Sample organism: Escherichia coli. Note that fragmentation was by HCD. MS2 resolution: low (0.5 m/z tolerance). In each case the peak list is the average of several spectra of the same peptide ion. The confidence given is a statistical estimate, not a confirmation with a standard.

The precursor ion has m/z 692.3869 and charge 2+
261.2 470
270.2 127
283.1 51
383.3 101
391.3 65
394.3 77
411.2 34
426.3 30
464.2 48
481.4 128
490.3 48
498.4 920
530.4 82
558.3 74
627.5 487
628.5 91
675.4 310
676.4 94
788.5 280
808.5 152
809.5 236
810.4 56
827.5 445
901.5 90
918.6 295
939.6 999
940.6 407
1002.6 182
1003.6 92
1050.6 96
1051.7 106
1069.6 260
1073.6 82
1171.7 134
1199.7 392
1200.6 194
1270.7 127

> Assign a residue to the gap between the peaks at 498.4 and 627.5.
Taking the difference yields 129.1, in agreement with glutamate (E), residue mass 129.0.

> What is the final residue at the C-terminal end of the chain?
Arginine (R)

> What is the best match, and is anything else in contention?
1) LAMELQAEPIIR, probability 0.99

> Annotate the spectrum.
y2-H2O+ = 270.2, y3-H2O+ = 383.3, y4-NH3+ = 481.4, y4+ = 498.4, a5+ = 530.4, b5+ = 558.3, y5+ = 627.5, y5+ isotope = 628.5, y7-H2O+ = 808.5, y7-NH3+ = 809.5, y7-NH3+ isotope = 810.4, y8+ = 939.6, y8+ isotope = 940.6, y9-H2O+ = 1050.6, y9-NH3+ = 1051.7, y10+ = 1199.7, y10+ isotope = 1200.6, y11+ = 1270.7

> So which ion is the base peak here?
At m/z 939.6: y8+, corresponding to the last 8 residues (LQAEPIIR), charge 1+.

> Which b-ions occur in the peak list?
b5.

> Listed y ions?
y4, y5, y8, y10 and y11.

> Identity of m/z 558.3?
The signal at m/z 558.3 is annotated b5+: the first 5 residues (LAMEL), charge 1+.